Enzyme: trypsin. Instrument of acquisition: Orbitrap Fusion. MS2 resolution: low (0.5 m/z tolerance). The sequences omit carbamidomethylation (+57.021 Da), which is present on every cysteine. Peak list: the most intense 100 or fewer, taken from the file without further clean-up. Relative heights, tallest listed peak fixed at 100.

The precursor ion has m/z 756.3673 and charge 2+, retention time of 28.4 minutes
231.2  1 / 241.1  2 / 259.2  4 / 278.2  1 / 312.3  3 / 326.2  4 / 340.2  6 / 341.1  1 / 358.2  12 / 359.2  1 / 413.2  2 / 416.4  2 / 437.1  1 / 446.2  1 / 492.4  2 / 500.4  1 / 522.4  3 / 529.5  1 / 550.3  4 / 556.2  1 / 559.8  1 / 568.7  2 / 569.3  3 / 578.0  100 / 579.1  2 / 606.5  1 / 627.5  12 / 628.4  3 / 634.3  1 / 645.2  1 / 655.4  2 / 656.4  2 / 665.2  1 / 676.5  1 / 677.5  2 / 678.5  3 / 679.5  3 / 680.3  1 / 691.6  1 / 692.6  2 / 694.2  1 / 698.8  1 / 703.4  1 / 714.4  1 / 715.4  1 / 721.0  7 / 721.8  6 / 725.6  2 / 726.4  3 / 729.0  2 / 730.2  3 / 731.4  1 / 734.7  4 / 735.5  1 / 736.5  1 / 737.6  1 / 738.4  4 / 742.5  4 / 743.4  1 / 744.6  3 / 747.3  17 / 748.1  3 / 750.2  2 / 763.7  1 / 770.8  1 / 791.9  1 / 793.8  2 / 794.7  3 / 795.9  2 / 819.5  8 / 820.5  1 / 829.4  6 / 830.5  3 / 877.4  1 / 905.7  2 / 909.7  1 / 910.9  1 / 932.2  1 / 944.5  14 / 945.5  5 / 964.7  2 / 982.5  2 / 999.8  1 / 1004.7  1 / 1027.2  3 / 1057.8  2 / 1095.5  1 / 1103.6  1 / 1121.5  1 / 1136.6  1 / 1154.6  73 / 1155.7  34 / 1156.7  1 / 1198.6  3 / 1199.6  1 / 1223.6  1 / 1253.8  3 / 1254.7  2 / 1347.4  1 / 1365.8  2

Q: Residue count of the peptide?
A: Peptide length = 13 residues.

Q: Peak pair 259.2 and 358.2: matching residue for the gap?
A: Observed difference: 99.0. Matching residue: valine (V). Residue mass: 99.1.

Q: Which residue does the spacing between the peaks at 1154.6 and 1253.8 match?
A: The gap is 99.2, which matches valine (V), residue mass 99.1.

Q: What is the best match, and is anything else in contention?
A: EEVPIDSSYTIMK
Certainty: 99%

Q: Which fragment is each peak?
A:
- y4, 492.4
- y5, 655.4
- y6, 742.5
- y8, 944.5
- y10, 1154.6
- y10++, 578.0
- y11, 1253.8
- y11++, 627.5
- b2, 259.2
- b3, 358.2
- b3-H2O, 340.2
- b5-H2O, 550.3
- precursor-H2O++, 747.3
- b3 13C, 359.2
- y6 13C, 743.4
- y8 13C, 945.5
- y10 13C, 1155.7
- y11 13C, 1254.7

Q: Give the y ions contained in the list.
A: y4, y5, y6, y8, y10 and y11.